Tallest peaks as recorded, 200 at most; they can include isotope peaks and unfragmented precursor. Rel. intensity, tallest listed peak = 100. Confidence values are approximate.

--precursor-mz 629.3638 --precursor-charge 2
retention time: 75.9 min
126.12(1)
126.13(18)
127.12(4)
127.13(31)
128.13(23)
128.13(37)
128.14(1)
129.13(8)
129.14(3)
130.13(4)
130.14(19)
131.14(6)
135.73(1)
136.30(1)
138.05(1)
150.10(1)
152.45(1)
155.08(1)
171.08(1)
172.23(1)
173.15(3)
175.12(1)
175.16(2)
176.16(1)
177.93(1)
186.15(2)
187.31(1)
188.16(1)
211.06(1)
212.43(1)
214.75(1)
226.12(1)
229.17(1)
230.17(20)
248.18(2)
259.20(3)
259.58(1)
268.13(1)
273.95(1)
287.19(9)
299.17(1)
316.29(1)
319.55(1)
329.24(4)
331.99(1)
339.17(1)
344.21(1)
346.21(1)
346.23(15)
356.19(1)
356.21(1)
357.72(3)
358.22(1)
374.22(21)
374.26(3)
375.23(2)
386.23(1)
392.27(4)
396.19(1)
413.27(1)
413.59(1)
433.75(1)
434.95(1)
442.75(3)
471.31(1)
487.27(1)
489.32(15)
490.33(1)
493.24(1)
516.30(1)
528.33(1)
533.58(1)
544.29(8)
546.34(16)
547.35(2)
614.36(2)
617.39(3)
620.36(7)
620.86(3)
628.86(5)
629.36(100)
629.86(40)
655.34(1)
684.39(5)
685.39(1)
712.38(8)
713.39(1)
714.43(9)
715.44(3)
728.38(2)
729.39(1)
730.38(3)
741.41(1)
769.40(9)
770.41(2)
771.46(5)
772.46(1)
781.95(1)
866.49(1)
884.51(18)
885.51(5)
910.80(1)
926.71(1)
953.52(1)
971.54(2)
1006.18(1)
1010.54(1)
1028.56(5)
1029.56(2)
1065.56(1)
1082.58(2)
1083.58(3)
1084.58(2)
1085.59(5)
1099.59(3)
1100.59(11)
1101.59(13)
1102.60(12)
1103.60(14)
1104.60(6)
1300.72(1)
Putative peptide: (tmt)-GSP(ox)GPAGP(ox)K(tmt) 90%
Mods: a TMT 6/10/11-plex tag on the N-terminus, oxidation on P3, oxidation on P8 and a TMT 6/10/11-plex tag on K9
Elemental formula: C49[13C]8H94N12[15N]2O17
Error: +0.0 ppm
Explained intensity: 79%
Bonds covered: 7 of 8
Source protein: Collagen alpha-1(I) chain (COL1A1, P02452)
Species: Homo sapiens
Observed mass: 1256.713 Da
Stretches of unproven order: P8-K9
Explained peaks:
* 126.12 = tag reporter
* 126.13 = tag reporter
* 127.12 = tag reporter
* 127.13 = tag reporter
* 128.13 = tag reporter
* 128.13 = tag reporter
* 128.14 = tag reporter
* 129.13 = tag reporter
* 129.14 = tag reporter
* 130.13 = tag reporter
* 130.14 = tag reporter
* 131.14 = tag reporter
* 155.08 = GP internal
* 171.08 = P(ox)G internal
* 226.12 = GPA internal
* 230.17 = intact tag
* 259.20 = a1
* 268.13 = P(ox)GP internal
* 287.19 = b1
* 339.17 = P(ox)GPA internal
* 346.23 = a2
* 356.21 = b2-H2O
* 357.72 = y5^2
* 358.22 = y5^2 M+1
* 374.22 = b2
* 375.23 = b2 M+1
* 386.23 = y6^2
* 396.19 = P(ox)GPAG internal
* 442.75 = y7^2
* 471.31 = y2-H2O
* 487.27 = b3
* 489.32 = y2
* 490.33 = y2 M+1
* 516.30 = a4
* 528.33 = y3-H2O
* 544.29 = b4
* 546.34 = y3
* 547.35 = y3 M+1
* 617.39 = y4
* 620.36 = p-H2O^2
* 620.86 = p-H2O^2 M+1
* 629.36 = p^2
* 629.86 = p^2 M+1
* 684.39 = a6
* 685.39 = a6 M+1
* 712.38 = b6
* 713.39 = b6 M+1
* 714.43 = y5
* 715.44 = y5 M+1
* 741.41 = a7
* 769.40 = b7
* 770.41 = b7 M+1
* 771.46 = y6
* 772.46 = y6 M+1
* 884.51 = y7
* 885.51 = y7 M+1
* 953.52 = y8-H2O
* 971.54 = y8

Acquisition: The sample was sourced from Homo sapiens. Conditions of this sample: material: lung tissue; clinical group: never-smoker lung adenocarcinoma without EGFR or ALK alteration; extract: tryptic peptides, high-pH reversed-phase fraction, global proteome; fraction: 16. Digestion: trypsin. Data were collected with HCD fragmentation on Q Exactive.